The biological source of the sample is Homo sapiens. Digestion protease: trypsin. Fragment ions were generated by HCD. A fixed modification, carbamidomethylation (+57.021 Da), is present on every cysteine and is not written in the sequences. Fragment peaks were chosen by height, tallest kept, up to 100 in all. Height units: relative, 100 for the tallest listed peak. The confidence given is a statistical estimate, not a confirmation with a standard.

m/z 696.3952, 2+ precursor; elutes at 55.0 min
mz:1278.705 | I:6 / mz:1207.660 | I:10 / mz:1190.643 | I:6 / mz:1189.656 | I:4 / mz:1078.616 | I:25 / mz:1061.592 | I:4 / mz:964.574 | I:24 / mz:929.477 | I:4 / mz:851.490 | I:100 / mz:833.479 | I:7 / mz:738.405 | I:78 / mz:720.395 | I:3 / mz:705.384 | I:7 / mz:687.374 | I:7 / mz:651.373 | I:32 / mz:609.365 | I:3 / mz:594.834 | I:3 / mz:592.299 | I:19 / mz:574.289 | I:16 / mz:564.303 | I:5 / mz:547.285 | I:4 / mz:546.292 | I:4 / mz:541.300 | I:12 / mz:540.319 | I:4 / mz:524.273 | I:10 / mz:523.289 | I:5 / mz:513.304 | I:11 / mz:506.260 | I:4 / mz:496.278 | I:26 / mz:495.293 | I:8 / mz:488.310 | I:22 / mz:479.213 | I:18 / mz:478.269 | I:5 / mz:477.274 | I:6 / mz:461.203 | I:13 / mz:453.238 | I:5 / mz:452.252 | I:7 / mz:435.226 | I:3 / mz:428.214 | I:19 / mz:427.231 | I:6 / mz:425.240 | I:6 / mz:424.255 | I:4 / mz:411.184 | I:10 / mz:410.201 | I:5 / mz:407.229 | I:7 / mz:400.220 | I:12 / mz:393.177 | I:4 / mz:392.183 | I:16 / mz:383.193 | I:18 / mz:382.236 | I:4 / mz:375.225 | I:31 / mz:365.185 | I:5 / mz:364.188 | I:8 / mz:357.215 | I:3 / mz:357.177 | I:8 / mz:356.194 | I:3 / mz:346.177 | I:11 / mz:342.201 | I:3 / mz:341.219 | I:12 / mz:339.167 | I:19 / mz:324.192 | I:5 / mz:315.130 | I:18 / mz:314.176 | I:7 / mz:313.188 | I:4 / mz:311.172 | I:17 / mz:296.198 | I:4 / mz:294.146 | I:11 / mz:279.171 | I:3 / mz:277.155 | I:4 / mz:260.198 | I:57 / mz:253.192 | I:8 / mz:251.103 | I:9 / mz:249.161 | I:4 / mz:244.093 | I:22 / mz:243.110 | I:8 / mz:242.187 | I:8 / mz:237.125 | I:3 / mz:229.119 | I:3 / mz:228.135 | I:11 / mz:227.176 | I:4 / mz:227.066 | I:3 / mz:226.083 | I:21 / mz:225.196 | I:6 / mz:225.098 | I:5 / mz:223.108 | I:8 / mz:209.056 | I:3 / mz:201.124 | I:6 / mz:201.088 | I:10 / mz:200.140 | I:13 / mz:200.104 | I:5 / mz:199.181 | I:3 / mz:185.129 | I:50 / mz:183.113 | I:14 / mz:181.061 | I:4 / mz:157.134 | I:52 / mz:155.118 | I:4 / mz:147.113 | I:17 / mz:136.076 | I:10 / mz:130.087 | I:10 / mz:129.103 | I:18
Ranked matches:
1) LAQ(deam)NILSYLDLK (0.98)
Mods: deamidation on Q3 | Molecular formula: C64H106N14O20 | Error: +3.6 ppm | Matched intensity: 72% | From protein: BAG family molecular chaperone regulator 5 (BAG5, Q9UL15) | Protein positions: 430-441 | Taxon: Homo sapiens
Assignments:
129.103 → y1-H2O
130.087 → y1-NH3
136.076 → Imm-Y
147.113 → y1
157.134 → a2
183.113 → int(LS-H2O)
185.129 → b2
199.181 → int(IL-CO)
200.140 → int(NI-CO)
201.088 → int(AQ(deam))
201.124 → int(LS)
223.108 → int(SY-CO)
227.176 → int(IL)
228.135 → int(NI)
229.119 → int(LD)
242.187 → y2-H2O
244.093 → int(Q(deam)N)
249.161 → int(YL-CO)
251.103 → int(SY)
260.198 → y2
277.155 → int(YL)
315.130 → int(AQ(deam)N)
341.219 → int(NIL)
342.201 → int(LDL)
346.177 → int(LSY-H2O)
357.177 → int(Q(deam)NI)
357.215 → y3-H2O
364.188 → int(LSY)
375.225 → y3
392.183 → int(YLD)
400.220 → a4
410.201 → b4-H2O
411.184 → b4-NH3
428.214 → b4
477.274 → int(ILSY)
479.213 → int(SYLD)
488.310 → y4
513.304 → a5
523.289 → b5-H2O
524.273 → b5-NH3
541.300 → b5
651.373 → y5
720.395 → y6-H2O
738.405 → y6
833.479 → y7-H2O
851.490 → y7
964.574 → y8
1061.592 → y9-NH3
1078.616 → y9
1189.656 → y10-H2O
1190.643 → y10-NH3
1207.660 → y10
1278.705 → y11